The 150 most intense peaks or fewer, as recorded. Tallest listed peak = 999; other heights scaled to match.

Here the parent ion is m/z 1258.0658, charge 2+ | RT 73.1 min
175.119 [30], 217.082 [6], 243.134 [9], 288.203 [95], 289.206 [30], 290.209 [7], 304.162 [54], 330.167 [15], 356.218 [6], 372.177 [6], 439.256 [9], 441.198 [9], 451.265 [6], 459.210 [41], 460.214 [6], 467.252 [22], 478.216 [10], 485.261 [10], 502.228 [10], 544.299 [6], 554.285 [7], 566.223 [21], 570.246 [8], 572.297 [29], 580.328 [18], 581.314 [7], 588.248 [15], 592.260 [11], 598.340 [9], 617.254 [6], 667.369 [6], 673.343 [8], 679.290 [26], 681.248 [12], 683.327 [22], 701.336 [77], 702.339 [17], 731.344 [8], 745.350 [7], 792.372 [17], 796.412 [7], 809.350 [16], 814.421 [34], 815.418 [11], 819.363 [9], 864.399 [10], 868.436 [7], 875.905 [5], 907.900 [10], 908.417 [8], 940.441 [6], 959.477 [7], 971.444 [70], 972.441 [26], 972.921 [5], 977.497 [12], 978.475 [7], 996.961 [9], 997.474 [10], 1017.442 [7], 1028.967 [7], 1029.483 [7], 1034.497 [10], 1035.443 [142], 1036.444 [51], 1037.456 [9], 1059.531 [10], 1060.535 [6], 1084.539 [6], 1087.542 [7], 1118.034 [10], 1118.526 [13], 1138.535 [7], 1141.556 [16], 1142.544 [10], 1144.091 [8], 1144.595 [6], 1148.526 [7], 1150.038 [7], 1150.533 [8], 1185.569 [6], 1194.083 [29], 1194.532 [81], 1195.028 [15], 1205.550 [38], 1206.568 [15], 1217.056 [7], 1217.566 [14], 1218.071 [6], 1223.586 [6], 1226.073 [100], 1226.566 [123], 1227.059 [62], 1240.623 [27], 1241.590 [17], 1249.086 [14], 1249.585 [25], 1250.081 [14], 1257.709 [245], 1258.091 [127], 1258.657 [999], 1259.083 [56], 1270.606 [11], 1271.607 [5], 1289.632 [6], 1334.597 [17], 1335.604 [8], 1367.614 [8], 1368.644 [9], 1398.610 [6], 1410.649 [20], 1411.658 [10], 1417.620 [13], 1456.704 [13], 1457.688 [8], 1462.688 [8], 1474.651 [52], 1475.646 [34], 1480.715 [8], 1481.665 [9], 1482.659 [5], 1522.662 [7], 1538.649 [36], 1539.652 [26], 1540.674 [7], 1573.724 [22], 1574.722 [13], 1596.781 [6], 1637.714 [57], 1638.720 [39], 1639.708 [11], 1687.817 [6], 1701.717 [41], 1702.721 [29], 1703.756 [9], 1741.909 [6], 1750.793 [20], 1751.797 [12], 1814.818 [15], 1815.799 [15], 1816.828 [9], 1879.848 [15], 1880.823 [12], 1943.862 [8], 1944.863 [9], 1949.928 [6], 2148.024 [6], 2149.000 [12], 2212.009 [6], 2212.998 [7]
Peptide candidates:
- TDIELEIYGM(ox)EGIPEKDM(ox)DER: 99%
Mods: oxidation on M10 and oxidation on M18 | Molecular formula: C105H167N25O42S2 | Error: +1.1 ppm | Share of listed intensity explained: 41% | Backbone bonds with an ion: 17 of 20 | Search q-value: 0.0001 | Protein: BUB3-interacting and GLEBS motif-containing protein ZNF207 (ZNF207, O43670) | Position in protein: 73-93 | Organism: Homo sapiens | Residues whose order the peaks leave open: T1-D2, P14-E15, M18-D19
Peak assignments:
- y1+, 175.119
- b2+, 217.082
- y2+, 304.162
- b3+, 330.167
- int(IEL), 356.218
- int(ELE), 372.177
- b4-H2O+, 441.198
- b4+, 459.210
- b4+ isotope, 460.214
- int(IELE), 485.261
- y4-CH4SO+, 502.228
- a5+, 544.299
- b5-H2O+, 554.285
- y4+, 566.223
- b5+, 572.297
- y5-CH4SO+, 617.254
- a6+, 673.343
- y5+, 681.248
- b6-H2O+, 683.327
- b6+, 701.336
- b6+ isotope, 702.339
- y6-CH4SO+, 745.350
- b7-H2O+, 796.412
- y6+, 809.350
- b7+, 814.421
- b7+ isotope, 815.418
- y15-CH4SO++, 875.905
- y15++, 907.900
- b8-H2O+, 959.477
- y8-CH4SO+, 971.444
- y8-CH4SO+ isotope, 972.441
- b8+, 977.497
- y17-CH4SO++, 996.961
- y8-H2O+, 1017.442
- y17++, 1028.967
- b9+, 1034.497
- y8+, 1035.443
- y8+ isotope, 1036.444
- y8+ 2nd isotope, 1037.456
- y19-CH4SO++, 1118.034
- y10-CH4SO+, 1141.556
- y9+, 1148.526
- y19++, 1150.038
- y19++ isotope, 1150.533
- y10+, 1205.550
- precursor-CH4SO++, 1226.073
- precursor-CH4SO++ isotope, 1226.566
- precursor-CH4SO++ 2nd isotope, 1227.059
- y11+, 1334.597
- y11+ isotope, 1335.604
- b12+, 1367.614
- b13-H2O+, 1462.688
- y13-CH4SO+, 1474.651
- y13-CH4SO+ isotope, 1475.646
- b13+, 1480.715
- y13+, 1538.649
- y13+ isotope, 1539.652
- y14-CH4SO+, 1637.714
- y14-CH4SO+ isotope, 1638.720
- y14+, 1701.717
- y14+ isotope, 1702.721
- y15-CH4SO+, 1750.793
- y15-CH4SO+ isotope, 1751.797
- y15+, 1814.818
- y16-CH4SO+, 1879.848
- y16+, 1943.862
- y16+ isotope, 1944.863
- b17+, 1949.928
- b19+, 2212.009
- b19+ isotope, 2212.998

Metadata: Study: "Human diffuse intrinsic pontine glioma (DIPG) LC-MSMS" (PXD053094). The biological material was derived from Homo sapiens. Experimental condition: material: anti-Flag immunoprecipitate from whole-cell lysate; extract: Flag affinity pull-down, SDS-PAGE gel bands. Proteolysis: trypsin. Fragment spectra were generated by HCD and measured on Q Exactive HF.